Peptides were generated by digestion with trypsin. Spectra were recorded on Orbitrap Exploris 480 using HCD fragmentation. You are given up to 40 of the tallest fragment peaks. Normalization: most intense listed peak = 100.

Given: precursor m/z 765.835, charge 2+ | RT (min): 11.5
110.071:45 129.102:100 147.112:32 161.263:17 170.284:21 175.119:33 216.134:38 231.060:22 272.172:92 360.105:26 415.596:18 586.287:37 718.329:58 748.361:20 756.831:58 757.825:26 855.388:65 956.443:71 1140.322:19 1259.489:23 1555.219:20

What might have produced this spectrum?
DDESKTHSTEEPR
Reliability: firm

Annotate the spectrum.
110.071 imm(H), 175.119 y1, 216.134 internal SK, 231.060 b2, 272.172 y2, 360.105 b3, 586.287 y10++, 718.329 y6, 756.831 precursor-H2O++, 855.388 y7, 956.443 y8, 1259.489 b11

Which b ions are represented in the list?
b2, b3 and b11.